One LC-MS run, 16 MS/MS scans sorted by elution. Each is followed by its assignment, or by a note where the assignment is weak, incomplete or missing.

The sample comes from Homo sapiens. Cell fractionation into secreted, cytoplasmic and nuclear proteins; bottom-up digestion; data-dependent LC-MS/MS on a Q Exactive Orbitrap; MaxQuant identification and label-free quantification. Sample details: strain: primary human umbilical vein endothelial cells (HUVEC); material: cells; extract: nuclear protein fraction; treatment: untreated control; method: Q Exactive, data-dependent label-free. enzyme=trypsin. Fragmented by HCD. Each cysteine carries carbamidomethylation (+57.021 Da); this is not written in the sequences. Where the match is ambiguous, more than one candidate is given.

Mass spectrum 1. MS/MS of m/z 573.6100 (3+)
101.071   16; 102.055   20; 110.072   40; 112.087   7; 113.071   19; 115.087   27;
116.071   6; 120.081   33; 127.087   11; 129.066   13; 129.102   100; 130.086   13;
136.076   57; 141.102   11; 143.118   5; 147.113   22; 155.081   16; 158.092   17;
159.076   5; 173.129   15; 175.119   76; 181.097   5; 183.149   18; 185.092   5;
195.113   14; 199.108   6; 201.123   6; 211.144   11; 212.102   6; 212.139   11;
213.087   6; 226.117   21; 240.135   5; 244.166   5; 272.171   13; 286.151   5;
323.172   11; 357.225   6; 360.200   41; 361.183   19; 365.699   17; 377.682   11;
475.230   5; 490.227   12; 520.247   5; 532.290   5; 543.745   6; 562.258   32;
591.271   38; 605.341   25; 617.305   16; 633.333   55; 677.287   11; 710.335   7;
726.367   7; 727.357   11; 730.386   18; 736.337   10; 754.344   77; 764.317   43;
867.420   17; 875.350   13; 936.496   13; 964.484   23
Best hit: LSRFEPPQSDSDGQR (confident)
Modifications: none | Explained intensity: 39% | Species: Homo sapiens
Peaks accounted for: 175.12: y1; 633.33: b5; 764.32: y7; 360.20: y3; 120.08: immonium F; 562.26: y5; 605.34: a5; 102.06: immonium E; 730.39: b6; 158.09: y1-NH3; 365.70: b6^2+; 101.07: immonium Q; 173.13: a2; 875.35: y8-NH3; 323.17: internal-PPQ; 677.29: y6; 112.09: immonium R-NH3; 543.75: y10^2+; 357.23: b3; 201.12: b2; 475.23: y4; 286.15: y2-NH3

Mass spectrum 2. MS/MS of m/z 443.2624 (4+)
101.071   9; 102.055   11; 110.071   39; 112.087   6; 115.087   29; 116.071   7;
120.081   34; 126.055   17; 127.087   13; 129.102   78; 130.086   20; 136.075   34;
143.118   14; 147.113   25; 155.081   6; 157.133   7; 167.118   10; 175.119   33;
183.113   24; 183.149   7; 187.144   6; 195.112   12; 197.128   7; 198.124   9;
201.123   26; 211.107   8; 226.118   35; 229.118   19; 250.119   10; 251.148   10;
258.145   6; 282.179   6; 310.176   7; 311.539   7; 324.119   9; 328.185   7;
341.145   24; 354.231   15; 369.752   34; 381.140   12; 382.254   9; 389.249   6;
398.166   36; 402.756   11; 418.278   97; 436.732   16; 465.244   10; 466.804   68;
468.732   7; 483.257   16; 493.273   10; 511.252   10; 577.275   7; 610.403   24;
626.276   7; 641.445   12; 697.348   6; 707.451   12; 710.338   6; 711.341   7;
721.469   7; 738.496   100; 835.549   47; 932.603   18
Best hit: EVVPQDGIPPPKRPLK (probable)
Modifications: none | Explained intensity: 61% | Species: Homo sapiens
Peaks accounted for: 738.50: y6; 418.28: y7^2+; 129.10: y1-H2O; 466.80: y8^2+; 835.55: y7; 398.17: internal-PQDG; 226.12: internal-PQ; 369.75: y6^2+; 201.12: a2; 147.11: y1; 341.15: internal-PQD; 130.09: y1-NH3; 229.12: b2; 932.60: y8; 641.45: y5; 195.11: internal-PP; 102.06: a1; 511.25: internal-PQDGI; 167.12: internal-PP-CO; 198.12: internal-PQ-CO; 101.07: immonium Q; 382.25: internal-PKR; 211.11: b2-H2O; 311.54: y8^3+; 310.18: b3-H2O; 197.13: internal-VP; 328.19: b3; 721.47: y6-NH3; 112.09: immonium R-NH3

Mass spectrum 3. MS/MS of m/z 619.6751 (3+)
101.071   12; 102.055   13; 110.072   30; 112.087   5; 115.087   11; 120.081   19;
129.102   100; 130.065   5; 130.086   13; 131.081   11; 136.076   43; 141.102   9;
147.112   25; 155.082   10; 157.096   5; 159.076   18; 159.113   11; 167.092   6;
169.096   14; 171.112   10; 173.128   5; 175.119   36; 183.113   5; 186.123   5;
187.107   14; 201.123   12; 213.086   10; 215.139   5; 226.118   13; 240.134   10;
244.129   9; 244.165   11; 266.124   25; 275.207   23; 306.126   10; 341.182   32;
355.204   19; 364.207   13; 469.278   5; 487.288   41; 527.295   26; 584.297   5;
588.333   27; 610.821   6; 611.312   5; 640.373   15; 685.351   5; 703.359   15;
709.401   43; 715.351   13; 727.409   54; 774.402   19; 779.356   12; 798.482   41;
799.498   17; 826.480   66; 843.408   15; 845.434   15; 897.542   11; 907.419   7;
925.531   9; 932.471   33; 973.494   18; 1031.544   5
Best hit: RLQEISVVSAADTPDKK (confident)
Modifications: none | Explained intensity: 66% | Species: Homo sapiens
Peaks accounted for: 129.10: y1-H2O; 826.48: b7; 727.41: b6; 709.40: b6-H2O; 798.48: a7; 487.29: y4; 932.47: y9; 341.18: internal-PDK; 588.33: y5; 527.30: b4; 147.11: y1; 275.21: y2; 774.40: y7; 355.20: b6-H2O^2+; 159.08: internal-SA; 640.37: b5; 703.36: y6; 845.43: y8; 187.11: y3-NH3^2+; 130.09: y1-NH3; 364.21: b6^2+; 102.06: immonium E; 101.07: immonium Q; 201.12: internal-IS; 131.08: internal-SA-CO; 213.09: internal-PD; 925.53: b8; 244.13: internal-DK; 685.35: y6-H2O; 469.28: y4-H2O; 112.09: immonium R-NH3; 1031.54: y10; 173.13: internal-IS-CO; 183.11: internal-IS-H2O

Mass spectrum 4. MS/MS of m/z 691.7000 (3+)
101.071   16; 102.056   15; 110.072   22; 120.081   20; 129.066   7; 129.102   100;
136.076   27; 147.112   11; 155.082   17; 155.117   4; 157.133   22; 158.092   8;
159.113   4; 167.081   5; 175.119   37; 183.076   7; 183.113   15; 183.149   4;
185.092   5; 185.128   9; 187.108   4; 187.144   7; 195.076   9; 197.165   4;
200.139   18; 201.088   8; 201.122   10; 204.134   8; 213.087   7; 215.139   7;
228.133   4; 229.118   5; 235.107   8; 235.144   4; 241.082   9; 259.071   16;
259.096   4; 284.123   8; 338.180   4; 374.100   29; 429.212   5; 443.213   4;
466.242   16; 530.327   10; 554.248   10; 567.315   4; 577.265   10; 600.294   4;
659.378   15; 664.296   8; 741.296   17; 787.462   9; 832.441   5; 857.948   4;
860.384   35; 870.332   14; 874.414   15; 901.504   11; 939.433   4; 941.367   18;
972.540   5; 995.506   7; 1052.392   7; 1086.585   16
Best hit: KLVESDSDINANKEELLR (probable)
Modifications: none | Explained intensity: 18% | Species: Homo sapiens
Peaks accounted for: 175.12: y1; 1086.59: y9; 659.38: y5; 874.41: b8; 102.06: immonium E; 901.50: y7; 530.33: y4; 787.46: y6; 158.09: y1-NH3; 972.54: y8

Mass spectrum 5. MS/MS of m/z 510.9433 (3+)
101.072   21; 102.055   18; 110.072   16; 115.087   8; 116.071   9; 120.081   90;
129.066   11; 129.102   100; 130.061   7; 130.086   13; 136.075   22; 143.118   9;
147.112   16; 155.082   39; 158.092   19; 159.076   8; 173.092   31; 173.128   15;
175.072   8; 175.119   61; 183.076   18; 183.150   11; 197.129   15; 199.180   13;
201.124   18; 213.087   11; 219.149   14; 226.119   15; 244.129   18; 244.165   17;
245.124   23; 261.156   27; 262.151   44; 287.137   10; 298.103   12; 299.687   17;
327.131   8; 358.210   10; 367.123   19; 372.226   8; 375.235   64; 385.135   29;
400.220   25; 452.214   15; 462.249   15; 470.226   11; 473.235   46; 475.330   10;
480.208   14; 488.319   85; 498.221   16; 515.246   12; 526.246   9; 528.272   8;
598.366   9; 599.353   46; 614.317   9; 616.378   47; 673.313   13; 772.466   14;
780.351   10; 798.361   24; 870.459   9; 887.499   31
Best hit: EADSIKN(deam)GVQLLSR (confident)
Modifications: deamidation on N7 | Explained intensity: 50% | Species: Homo sapiens
Peaks accounted for: 488.32: y4; 375.24: y3; 175.12: y1; 616.38: y5; 599.35: y5-NH3; 262.15: y2; 173.09: a2; 887.50: y8; 385.14: b4-H2O; 400.22: internal-KN(deam)GV; 798.36: b8-H2O; 245.12: y2-NH3; 101.07: immonium Q; 158.09: y1-NH3; 244.13: internal-KN(deam); 102.06: a1; 201.12: internal-SI; 183.08: b2-H2O; 299.69: y5-H2O^2+; 498.22: b5-H2O; 173.13: internal-SI-CO; 772.47: y7; 298.10: b3-H2O; 358.21: y3-NH3; 598.37: y5-H2O

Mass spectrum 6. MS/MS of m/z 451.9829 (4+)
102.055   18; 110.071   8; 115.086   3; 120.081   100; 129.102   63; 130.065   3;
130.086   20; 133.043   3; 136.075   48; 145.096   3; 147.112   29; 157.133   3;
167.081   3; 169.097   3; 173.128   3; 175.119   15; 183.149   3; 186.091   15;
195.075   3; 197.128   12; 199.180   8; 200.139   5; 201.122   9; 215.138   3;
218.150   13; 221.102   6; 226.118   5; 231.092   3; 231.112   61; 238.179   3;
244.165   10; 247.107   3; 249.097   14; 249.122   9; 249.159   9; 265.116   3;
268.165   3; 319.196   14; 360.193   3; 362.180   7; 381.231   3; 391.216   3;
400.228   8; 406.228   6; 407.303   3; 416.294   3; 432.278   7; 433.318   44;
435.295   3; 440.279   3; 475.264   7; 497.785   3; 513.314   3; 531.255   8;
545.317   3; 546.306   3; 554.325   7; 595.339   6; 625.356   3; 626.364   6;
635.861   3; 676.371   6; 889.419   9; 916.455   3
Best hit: EFEEYIRDKYITAK (confident)
Modifications: none | Explained intensity: 55% | Species: Homo sapiens
Peaks accounted for: 120.08: immonium F; 129.10: y1-H2O; 136.08: immonium Y; 147.11: y1; 130.09: y1-NH3; 102.06: a1; 319.20: y3; 218.15: y2; 197.13: internal-IT-H2O; 201.12: y2-NH3; 249.12: a2; 400.23: internal-RDK; 432.28: y4; 554.33: y9^2+; 595.34: y5; 200.14: y2-H2O; 513.31: internal-IRDK; 635.86: y10^2+; 215.14: internal-IT; 545.32: y9-H2O^2+; 497.79: y8^2+

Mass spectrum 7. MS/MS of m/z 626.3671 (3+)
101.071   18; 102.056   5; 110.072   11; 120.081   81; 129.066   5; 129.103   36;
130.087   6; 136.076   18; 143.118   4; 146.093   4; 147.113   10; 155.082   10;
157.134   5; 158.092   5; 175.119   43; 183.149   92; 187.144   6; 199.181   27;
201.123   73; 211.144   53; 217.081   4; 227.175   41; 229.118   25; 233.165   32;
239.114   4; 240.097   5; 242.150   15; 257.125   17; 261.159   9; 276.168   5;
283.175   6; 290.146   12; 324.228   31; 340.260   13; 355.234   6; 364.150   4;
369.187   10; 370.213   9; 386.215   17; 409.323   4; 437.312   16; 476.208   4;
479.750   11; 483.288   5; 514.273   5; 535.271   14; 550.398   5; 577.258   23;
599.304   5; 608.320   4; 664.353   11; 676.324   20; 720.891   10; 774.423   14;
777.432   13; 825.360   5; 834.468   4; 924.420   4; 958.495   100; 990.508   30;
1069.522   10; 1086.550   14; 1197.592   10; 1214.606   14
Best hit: IPILLIQQPGKVTGEDR (confident)
Modifications: none | Explained intensity: 66% | Species: Homo sapiens
Peaks accounted for: 958.50: y9; 183.15: a2; 201.12: internal-VT; 211.14: b2; 175.12: y1; 227.18: internal-IL; 324.23: b3; 199.18: internal-IL-CO; 577.26: y5; 676.32: y6; 101.07: immonium Q; 257.13: internal-QQ; 437.31: b4; 242.15: internal-IQ; 1214.61: y11; 1086.55: y10; 535.27: y10-NH3^2+; 340.26: internal-ILL; 777.43: y14^2+; 290.15: y2; 664.35: y12^2+; 479.75: y9^2+; 720.89: y13^2+; 1069.52: y10-NH3; 155.08: internal-PG; 1197.59: y11-NH3; 283.18: internal-PGK; 355.23: internal-LIQ; 550.40: b5; 599.30: y11-NH3^2+; 102.06: immonium E; 158.09: y1-NH3; 476.21: y4

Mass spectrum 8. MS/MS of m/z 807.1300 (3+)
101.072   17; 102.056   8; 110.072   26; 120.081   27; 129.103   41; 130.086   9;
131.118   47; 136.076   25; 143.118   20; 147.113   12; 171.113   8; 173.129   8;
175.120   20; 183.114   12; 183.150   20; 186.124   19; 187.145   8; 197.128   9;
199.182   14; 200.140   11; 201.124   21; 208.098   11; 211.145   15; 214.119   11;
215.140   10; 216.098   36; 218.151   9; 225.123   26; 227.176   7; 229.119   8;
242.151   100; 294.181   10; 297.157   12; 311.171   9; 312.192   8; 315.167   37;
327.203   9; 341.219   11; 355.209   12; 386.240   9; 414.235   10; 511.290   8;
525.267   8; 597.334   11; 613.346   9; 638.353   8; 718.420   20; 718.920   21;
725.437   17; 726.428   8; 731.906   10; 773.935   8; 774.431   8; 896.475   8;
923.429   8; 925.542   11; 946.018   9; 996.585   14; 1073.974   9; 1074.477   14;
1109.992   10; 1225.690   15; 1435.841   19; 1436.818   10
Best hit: LQVTNVLSQPLTQATVKLEHAK via the M+1 peak (probable)
Modifications: none | Explained intensity: 55% | Species: Homo sapiens
Peaks accounted for: 242.15: b2; 129.10: y1-H2O; 315.17: internal-VTN; 225.12: b2-NH3; 110.07: immonium H; 718.92: y13^2+ iso1; 201.12: y2-NH3; 718.42: y13^2+; 1435.84: y13; 101.07: immonium Q; 725.44: y6; 1225.69: y11; 996.59: y9; 355.21: y3; 147.11: y1; 297.16: internal-VTN-H2O; 200.14: y2-H2O; 341.22: b3; 597.33: y5; 925.54: y8; 294.18: internal-PLT-H2O; 414.24: internal-VTNV; 218.15: y2; 130.09: y1-NH3; 327.20: internal-NVL; 613.35: y11^2+; 511.29: internal-PLTQA; 638.35: b6-NH3; 102.06: immonium E; 774.43: y14-NH3^2+ iso1; 312.19: internal-PLT; 773.94: y14-NH3^2+

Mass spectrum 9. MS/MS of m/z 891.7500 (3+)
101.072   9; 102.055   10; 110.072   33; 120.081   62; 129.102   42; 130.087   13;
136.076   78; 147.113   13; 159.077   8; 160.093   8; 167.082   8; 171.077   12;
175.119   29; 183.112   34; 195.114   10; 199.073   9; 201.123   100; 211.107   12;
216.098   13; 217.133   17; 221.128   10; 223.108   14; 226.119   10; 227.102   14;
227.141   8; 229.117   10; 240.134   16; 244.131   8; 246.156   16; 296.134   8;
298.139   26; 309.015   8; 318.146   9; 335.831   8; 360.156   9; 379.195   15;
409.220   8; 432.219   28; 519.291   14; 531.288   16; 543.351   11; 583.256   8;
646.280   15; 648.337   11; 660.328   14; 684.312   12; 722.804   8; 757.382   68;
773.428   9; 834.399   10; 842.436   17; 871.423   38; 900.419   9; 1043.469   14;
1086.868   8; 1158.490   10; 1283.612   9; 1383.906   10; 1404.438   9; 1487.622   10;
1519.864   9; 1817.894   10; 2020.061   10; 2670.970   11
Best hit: EVSYNALASHIISEDGDNPEVGEAR via the M+1 peak (probable); alternatively EVSYN(deam)ALASHIISEDGDNPEVGEAR (unlikely)
Modifications: none | Explained intensity: 51% | Species: Homo sapiens
Peaks accounted for (best match): 201.12: a2; 136.08: immonium Y; 757.38: y7; 871.42: y8; 110.07: immonium H; 175.12: y1; 432.22: y4; 298.14: b3-H2O; 246.16: y2; 531.29: y5; 646.28: b6-H2O; 379.20: y7^2+; 660.33: y6; 1043.47: y10; 227.10: internal-PE; 211.11: b2-H2O; 102.06: a1; 1158.49: y11; 229.12: b2; 296.13: internal-ASH; 409.22: internal-LASH; 159.08: internal-AS

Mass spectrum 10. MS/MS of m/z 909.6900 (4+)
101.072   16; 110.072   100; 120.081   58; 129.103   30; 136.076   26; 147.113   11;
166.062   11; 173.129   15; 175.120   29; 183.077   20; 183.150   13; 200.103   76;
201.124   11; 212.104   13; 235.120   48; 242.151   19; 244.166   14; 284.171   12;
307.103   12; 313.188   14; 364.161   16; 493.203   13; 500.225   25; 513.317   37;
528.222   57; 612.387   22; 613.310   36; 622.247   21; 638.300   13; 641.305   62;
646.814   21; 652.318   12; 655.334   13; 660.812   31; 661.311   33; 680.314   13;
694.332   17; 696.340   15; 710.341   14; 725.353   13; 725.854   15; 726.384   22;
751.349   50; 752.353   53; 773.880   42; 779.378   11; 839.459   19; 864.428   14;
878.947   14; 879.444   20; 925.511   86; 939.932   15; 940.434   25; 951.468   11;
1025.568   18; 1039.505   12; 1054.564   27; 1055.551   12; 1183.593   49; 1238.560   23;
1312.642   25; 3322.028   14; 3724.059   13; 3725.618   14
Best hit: FGGEHIPNSPFHVLACDPLPHEEEPSEVPQLR via the M+1 peak (probable)
Modifications: only the fixed ones | Explained intensity: 61% | Species: Homo sapiens
Peaks accounted for: 110.07: immonium H; 925.51: y8; 641.31: b6; 120.08: immonium F; 528.22: b5; 1183.59: y10; 235.12: internal-PH; 773.88: y13^2+; 513.32: y4; 613.31: a6; 661.31: b12^2+ iso1; 660.81: b12^2+; 175.12: y1; 1054.56: y9; 500.23: a5; 1312.64: y11; 940.43: b17^2+ iso1; 612.39: y5; 622.25: internal-PHEEE; 879.44: y15^2+ iso1; 242.15: internal-QL; 364.16: internal-PHE; 101.07: immonium Q; 939.93: b17^2+; 725.85: y12^2+ iso1; 710.34: b13^2+; 878.95: y15^2+; 493.20: internal-PHEE; 725.35: y12^2+; 212.10: internal-PN; 680.31: internal-PNSPFH

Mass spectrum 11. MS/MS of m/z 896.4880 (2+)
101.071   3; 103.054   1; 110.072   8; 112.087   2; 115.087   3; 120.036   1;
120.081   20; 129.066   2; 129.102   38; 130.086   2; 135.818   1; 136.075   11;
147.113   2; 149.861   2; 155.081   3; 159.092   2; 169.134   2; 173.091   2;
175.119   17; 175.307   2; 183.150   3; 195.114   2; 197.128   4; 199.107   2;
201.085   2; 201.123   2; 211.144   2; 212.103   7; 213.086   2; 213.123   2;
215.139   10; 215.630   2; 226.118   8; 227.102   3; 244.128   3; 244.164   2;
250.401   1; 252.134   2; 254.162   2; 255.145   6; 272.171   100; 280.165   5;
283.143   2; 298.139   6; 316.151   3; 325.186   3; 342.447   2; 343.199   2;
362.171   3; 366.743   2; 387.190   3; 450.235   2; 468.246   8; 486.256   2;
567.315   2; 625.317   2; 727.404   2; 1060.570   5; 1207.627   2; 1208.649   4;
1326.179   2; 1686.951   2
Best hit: EIKDVFAVYGIAVDPR (probable)
Modifications: none | Explained intensity: 56% | Species: Homo sapiens
Peaks accounted for: 272.17: y2; 120.08: immonium F; 175.12: y1; 136.08: immonium Y; 215.14: a2; 468.25: b4-H2O; 255.15: y2-NH3; 1060.57: y10; 244.13: internal-KD; 362.17: internal-DVF; 343.20: internal-KDV; 727.40: y7; 254.16: y2-H2O; 1207.63: y11; 486.26: b4; 112.09: immonium R-NH3; 567.32: b5-H2O; 213.09: internal-DP

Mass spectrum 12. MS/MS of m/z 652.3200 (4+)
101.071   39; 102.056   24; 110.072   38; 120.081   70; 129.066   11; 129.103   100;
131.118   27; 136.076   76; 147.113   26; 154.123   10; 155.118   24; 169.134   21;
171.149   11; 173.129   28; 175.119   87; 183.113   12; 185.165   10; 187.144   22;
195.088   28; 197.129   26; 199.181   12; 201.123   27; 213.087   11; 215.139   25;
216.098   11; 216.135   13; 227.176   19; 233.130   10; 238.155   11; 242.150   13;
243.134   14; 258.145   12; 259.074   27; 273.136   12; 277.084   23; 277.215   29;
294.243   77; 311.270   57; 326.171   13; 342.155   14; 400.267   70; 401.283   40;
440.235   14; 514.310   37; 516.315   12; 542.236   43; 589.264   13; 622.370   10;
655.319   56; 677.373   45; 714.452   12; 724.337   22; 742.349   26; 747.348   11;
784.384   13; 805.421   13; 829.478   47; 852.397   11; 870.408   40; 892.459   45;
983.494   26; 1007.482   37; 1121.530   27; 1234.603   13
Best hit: GHFAELSQLLEM(ox)LNDSQYNPKR (confident)
Modifications: oxidation on M12 | Explained intensity: 62% | Species: Homo sapiens
Peaks accounted for: 175.12: y1; 136.08: immonium Y; 400.27: y3; 120.08: immonium F; 655.32: b6; 892.46: y7; 677.37: y5; 542.24: b5; 870.41: b8; 101.07: immonium Q; 110.07: immonium H; 514.31: y4; 1007.48: y8; 173.13: internal-LS-CO; 195.09: b2; 259.07: internal-EM(ox)-H2O; 201.12: internal-LS; 1121.53: y9; 742.35: b7; 983.49: b9; 215.14: internal-EL-CO; 102.06: immonium E; 277.08: internal-EM(ox); 724.34: b7-H2O; 227.18: internal-LL; 243.13: internal-EL; 342.16: b3; 242.15: internal-QL; 805.42: y6; 1234.60: y10; 199.18: internal-LL-CO; 183.11: internal-LS-H2O; 747.35: y12-NH3^2+; 852.40: b8-H2O; 216.10: internal-SQ

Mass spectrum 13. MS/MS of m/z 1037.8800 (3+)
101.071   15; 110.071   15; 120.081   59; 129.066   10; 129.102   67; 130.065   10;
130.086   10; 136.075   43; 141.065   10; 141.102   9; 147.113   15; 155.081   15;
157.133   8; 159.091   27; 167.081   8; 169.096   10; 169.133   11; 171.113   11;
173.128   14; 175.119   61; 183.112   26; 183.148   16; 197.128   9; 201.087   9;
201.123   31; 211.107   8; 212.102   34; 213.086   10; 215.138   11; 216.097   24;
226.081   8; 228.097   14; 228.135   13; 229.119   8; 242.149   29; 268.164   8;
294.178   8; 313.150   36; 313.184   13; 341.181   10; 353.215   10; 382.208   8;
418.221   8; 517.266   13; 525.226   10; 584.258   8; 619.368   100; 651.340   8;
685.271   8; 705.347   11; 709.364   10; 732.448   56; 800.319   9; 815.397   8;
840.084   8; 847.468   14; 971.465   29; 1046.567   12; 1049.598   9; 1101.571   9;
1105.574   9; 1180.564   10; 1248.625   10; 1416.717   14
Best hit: GTSLQSTILGVIPNTPDPASDAQDLPPLHR via the M+1 peak (likely); alternatively GTSLQSTILGVIPN(deam)TPDPASDAQDLPPLHR (unlikely)
Species: Homo sapiens
Peaks accounted for (best match): 619.37: y5; 175.12: y1; 732.45: y6; 313.15: internal-PNT; 110.07: immonium H; 101.07: immonium Q; 1416.72: y13; 228.10: b3-H2O; 847.47: y7; 1046.57: y9; 1248.63: y11; 141.07: b2-H2O; 341.18: b4-H2O; 525.23: internal-PNTPD; 1105.57: y21^2+; 651.34: y12-H2O^2+

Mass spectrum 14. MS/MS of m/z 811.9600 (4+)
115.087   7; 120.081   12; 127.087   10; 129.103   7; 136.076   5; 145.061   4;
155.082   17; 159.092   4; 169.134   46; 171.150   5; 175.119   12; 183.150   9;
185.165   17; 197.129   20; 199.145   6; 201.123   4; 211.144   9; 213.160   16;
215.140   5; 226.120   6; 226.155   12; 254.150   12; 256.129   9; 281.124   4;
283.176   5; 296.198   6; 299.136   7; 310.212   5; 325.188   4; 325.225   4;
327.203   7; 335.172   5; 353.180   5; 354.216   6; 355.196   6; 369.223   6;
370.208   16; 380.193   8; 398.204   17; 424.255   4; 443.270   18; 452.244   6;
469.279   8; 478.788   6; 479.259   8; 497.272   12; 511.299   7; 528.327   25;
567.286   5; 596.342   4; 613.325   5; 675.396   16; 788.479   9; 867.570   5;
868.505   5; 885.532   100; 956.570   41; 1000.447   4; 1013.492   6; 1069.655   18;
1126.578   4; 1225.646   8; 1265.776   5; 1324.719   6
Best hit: SGGPVVVLVQLEREEEVTGPVIAPLFPQKR via the M+1 peak (probable)
Modifications: none | Explained intensity: 82% | Species: Homo sapiens
Peaks accounted for: 885.53: y7; 169.13: internal-PV-CO; 956.57: y8; 528.33: y4; 197.13: internal-PV; 443.27: y7^2+; 1069.66: y9; 398.20: b5; 185.17: internal-VL-CO; 155.08: internal-GP; 370.21: a5; 675.40: y5; 213.16: internal-VL; 497.27: b6; 254.15: internal-GPV; 175.12: y1; 120.08: immonium F; 127.09: internal-GP-CO; 183.15: internal-PL-CO; 211.14: internal-PL; 256.13: internal-TGP; 788.48: y6; 469.28: a6; 479.26: b6-H2O; 380.19: b5-H2O; 511.30: y4-NH3; 299.14: b4; 478.79: y8^2+; 226.12: internal-PQ; 355.20: internal-VTGP; 296.20: internal-PVV; 354.22: internal-PQK; 199.15: internal-VV; 1265.78: y11; 310.21: internal-PVI; 171.15: internal-VV-CO; 868.51: y7-NH3; 596.34: b7; 145.06: b2; 201.12: internal-VT; 281.12: b4-H2O

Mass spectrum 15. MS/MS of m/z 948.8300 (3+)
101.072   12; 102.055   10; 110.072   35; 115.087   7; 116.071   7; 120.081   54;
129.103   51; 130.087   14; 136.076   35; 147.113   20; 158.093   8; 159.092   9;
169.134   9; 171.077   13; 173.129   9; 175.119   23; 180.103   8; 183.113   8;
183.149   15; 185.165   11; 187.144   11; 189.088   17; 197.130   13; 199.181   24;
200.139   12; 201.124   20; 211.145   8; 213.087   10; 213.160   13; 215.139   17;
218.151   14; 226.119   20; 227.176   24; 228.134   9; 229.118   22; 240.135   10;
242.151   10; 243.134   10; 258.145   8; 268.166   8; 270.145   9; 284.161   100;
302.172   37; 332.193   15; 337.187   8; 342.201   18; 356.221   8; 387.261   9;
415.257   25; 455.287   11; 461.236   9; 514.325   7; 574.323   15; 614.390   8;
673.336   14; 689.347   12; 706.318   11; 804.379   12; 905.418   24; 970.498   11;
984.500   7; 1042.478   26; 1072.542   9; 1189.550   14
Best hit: STILVELINKEETALFHTDDIENAK via the M+1 peak (probable)
Modifications: none | Explained intensity: 73% | Species: Homo sapiens
Peaks accounted for: 284.16: b3-H2O; 120.08: immonium F; 129.10: y1-H2O; 302.17: b3; 110.07: immonium H; 1042.48: y9; 415.26: b4; 227.18: internal-IL; 905.42: y8; 199.18: internal-IL-CO; 229.12: internal-VE; 147.11: y1; 201.12: y2-NH3; 342.20: internal-LVE; 215.14: internal-TI; 189.09: b2; 332.19: y3; 574.32: y5; 130.09: y1-NH3; 218.15: y2; 1189.55: y10; 171.08: b2-H2O; 197.13: internal-TI-H2O; 213.16: internal-LV; 200.14: y2-H2O; 689.35: y6; 804.38: y7; 187.14: internal-TI-CO; 185.17: internal-LV-CO; 455.29: internal-ILVE; 243.13: internal-EL; 102.06: immonium E; 240.14: internal-KE-H2O; 461.24: y4; 228.13: internal-IN; 387.26: a4; 258.15: internal-KE; 356.22: internal-ELI; 514.33: b5

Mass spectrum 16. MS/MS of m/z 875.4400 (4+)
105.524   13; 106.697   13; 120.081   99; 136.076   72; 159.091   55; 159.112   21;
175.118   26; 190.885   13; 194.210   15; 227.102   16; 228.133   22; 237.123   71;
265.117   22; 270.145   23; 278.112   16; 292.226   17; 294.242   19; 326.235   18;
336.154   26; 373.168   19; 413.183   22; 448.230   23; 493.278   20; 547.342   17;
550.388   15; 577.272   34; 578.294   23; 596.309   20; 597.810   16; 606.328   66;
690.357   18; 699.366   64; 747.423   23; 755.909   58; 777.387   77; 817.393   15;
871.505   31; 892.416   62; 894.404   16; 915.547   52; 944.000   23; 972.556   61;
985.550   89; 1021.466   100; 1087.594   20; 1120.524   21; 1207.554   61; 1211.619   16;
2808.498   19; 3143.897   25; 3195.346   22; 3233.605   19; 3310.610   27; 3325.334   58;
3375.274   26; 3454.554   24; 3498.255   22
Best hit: AVVHTHLLNPEWLVN(deam)YFGSLSVEDSLECLR (possible); alternatively AVVHTHLLNPEWLVNYFGSLSVEDSLECLR via the M+1 peak (unlikely)
Species: Homo sapiens
Peaks accounted for (best match): 1021.47: y8; 120.08: immonium F; 985.55: b9; 777.39: y6; 136.08: immonium Y; 606.33: b11^2+; 699.37: b12^2+; 892.42: y7; 1207.55: y10; 755.91: b13^2+; 159.09: immonium W; 577.27: y4; 871.51: b8; 3310.61: y28-H2O; 175.12: y1; 448.23: y3; 228.13: internal-LN; 1120.52: y9; 493.28: b9^2+; 690.36: y5; 597.81: b11-NH3^2+; 227.10: internal-PE